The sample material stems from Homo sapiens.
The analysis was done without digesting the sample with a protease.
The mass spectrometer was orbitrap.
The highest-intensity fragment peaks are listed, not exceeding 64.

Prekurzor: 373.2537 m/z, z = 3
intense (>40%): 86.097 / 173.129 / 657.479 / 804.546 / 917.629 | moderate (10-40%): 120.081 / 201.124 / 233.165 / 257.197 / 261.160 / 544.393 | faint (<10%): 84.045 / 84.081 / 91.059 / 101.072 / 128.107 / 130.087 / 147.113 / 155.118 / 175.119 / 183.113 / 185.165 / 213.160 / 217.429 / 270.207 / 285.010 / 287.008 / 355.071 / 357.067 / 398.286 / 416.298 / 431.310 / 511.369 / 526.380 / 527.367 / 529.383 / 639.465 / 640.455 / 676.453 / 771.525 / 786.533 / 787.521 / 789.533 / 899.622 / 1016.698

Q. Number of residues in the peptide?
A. It has 9 residues.

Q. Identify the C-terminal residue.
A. Residue: lysine (K).

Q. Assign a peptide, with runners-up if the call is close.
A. TVIFILRKK (secure, 99%)

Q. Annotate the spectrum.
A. [(84.081, "immonium K-NH3"), (86.097, "immonium L/I"), (120.081, "immonium F"), (130.087, "y1-NH3"), (147.113, "y1"), (173.129, "a2"), (183.113, "b2-H2O"), (185.165, "internal VI-CO"), (201.124, "b2"), (213.160, "internal VI"), (233.165, "internal IF-CO"), (257.197, "y2-H2O"), (261.160, "internal IF"), (398.286, "internal LRK"), (431.310, "y3"), (511.369, "internal ILRK"), (526.380, "y4-H2O"), (527.367, "y4-NH3"), (544.393, "y4"), (640.455, "y5-NH3"), (657.479, "y5"), (787.521, "y6-NH3"), (804.546, "y6"), (917.629, "y7"), (1016.698, "y8")]

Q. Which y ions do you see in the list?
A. y1, y3, y4, y5, y6, y7 and y8.

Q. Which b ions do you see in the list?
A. b2.

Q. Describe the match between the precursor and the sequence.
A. The m/z should be 373.2534 in theory, so the error is +0.9 ppm.